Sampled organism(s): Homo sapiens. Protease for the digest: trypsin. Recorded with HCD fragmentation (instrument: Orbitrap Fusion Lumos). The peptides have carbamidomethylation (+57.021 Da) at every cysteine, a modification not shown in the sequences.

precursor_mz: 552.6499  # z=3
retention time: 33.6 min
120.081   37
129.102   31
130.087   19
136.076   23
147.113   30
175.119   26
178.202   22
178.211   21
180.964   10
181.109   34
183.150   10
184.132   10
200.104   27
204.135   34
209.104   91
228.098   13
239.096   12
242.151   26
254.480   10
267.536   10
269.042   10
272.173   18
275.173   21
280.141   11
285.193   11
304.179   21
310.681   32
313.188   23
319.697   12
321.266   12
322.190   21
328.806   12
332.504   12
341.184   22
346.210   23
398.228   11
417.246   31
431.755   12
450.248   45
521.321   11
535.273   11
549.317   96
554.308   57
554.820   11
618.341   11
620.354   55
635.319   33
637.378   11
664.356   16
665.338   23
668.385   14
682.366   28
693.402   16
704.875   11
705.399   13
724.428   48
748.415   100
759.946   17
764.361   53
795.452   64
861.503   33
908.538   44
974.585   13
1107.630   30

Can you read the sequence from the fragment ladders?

The precursor, m/z 552.6499 with charge state 3+, has neutral mass 1654.928 Da.

Start at 19.018 (water plus a proton) and follow the y series from the C-terminus:
y1 147.113: +128.095 = K
y2 204.135: +57.022 = G
y3 275.173: +71.038 = A
y4 346.210: +71.037 = A
y5 417.246: +71.036 = A
y6 554.308: +137.062 = H
y7 682.366: +128.058 = Q
y8 795.452: +113.086 = L/I
y9 908.538: +113.086 = L/I
y11 1107.630: +199.092 = a gap that may be A + Q (this step gives no order)
How far from the last y ion to MH+? 548.31 = an open gap

b ladder (N-terminus first), start = proton (1.007):
b2 209.104: +208.097 = a gap that may be A + H (this step gives no order)
b3 322.190: +113.086 = L/I
b? 450.248: +128.058 = a gap that may be Q, or A + G (this step gives no order)
b? 549.317: +99.069 = V
b? 620.354: +71.037 = A
b? 748.415: +128.061 = Q
b? 861.503: +113.088 = L/I
b? 974.585: +113.082 = L/I

What the steps support is [208.097]L[128.058]VAQLLQHAAAGK; they leave the rest open. L stands for leucine or isoleucine, which have the same mass.

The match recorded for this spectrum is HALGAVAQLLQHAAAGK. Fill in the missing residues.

- HA: calculated 208.096, observed 208.097
- GA: calculated 128.059, observed 128.058
Its calculated mass is 1654.927 Da, and the precursor gives 1654.928.

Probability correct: 0.99
Fragment matches: y1-H2O at 129.102, y1-NH3 at 130.087, y1 at 147.113, a2 at 181.109, internal AQ at 200.104, y2 at 204.135, b2 at 209.104, internal QL at 242.151, y3 at 275.173, internal HAA at 280.141, b3-H2O at 304.179, b7^2 at 310.681, internal AQL at 313.188, b3 at 322.190, y4 at 346.210, y8^2 at 398.228, y5 at 417.246, b5 at 450.248, a6 at 521.321, b6 at 549.317, y6 at 554.308, b7 at 620.354, y7-NH3 at 665.338, y7 at 682.366, y15^2 at 724.428, b8 at 748.415, y16^2 at 759.946, y8 at 795.452, b9 at 861.503, y9 at 908.538, b10 at 974.585, y11 at 1107.630